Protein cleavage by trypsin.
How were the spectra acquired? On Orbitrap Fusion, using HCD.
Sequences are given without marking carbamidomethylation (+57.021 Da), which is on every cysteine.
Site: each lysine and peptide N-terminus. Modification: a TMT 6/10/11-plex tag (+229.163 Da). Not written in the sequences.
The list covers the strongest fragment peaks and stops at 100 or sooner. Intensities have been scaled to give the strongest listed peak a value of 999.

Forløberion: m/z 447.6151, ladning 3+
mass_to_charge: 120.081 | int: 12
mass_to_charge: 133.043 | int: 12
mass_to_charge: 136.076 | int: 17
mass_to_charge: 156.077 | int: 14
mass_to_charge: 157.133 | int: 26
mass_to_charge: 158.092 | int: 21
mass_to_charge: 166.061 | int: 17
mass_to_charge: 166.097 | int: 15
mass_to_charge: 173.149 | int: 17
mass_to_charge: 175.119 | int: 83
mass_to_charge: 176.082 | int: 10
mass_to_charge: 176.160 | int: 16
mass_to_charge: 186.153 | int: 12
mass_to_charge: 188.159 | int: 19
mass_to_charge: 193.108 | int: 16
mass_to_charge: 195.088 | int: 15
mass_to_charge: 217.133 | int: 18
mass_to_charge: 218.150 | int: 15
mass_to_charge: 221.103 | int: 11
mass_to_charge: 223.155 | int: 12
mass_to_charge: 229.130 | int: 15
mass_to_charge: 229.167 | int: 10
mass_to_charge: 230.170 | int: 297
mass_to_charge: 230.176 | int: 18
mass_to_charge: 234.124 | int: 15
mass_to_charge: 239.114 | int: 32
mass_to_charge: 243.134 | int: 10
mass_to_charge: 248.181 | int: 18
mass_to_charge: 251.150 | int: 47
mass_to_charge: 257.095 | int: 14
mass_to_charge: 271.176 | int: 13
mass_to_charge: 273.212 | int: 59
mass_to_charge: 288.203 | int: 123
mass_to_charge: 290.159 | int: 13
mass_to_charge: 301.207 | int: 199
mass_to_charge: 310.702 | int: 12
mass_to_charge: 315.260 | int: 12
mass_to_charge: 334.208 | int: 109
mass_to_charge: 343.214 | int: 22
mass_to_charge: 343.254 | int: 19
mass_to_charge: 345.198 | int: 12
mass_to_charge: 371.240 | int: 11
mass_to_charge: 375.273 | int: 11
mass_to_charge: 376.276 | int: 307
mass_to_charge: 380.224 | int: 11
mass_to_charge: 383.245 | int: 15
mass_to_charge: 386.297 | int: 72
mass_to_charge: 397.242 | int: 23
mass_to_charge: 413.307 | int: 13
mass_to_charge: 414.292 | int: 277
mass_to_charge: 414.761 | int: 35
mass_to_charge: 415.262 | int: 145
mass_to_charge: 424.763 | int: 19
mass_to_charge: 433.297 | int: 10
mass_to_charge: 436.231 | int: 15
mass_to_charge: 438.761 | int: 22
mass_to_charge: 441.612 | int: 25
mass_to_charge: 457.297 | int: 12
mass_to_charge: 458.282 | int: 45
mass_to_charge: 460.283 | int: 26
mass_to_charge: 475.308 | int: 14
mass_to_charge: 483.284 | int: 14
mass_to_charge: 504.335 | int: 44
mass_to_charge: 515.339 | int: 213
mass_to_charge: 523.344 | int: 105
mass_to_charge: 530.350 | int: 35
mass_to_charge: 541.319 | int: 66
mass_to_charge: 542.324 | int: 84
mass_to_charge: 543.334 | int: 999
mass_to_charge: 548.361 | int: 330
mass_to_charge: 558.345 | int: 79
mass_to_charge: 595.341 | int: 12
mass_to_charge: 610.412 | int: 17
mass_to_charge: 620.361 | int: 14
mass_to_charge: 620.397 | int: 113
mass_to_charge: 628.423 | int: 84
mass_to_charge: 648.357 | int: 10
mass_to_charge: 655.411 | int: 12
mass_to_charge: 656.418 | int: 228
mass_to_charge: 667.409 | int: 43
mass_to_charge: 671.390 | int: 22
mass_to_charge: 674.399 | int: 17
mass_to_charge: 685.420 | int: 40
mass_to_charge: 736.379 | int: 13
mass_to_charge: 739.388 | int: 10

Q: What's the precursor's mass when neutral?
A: A neutral mass of 1339.823 Da follows from (m/z − 1.00728) × 3.

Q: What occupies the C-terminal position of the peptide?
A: K = lysine.

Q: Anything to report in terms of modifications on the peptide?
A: No, none.

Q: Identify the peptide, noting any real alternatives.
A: ALEIHTAK
Confidence: near certain, 98%
Other contenders: none

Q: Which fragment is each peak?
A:
b3+	543.334
y3+	548.361
y1+	376.276
whole tag	230.170
b2+	414.292
b4+	656.418
a3+	515.339
b1+	301.207
y4-H2O++	334.208
a4+	628.423
a2+	386.297
a1+	273.212
int IH	251.150
y4-H2O+	667.409
y4+	685.420
y3-H2O+	530.350
int HT	239.114
parent-H2O+++	441.612
b5++	397.242
y4++	343.214
b6-H2O++	438.761
b7++	483.284
int IH-CO	223.155
int HT-H2O	221.103
int LE	243.134

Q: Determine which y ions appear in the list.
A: y1, y3 and y4.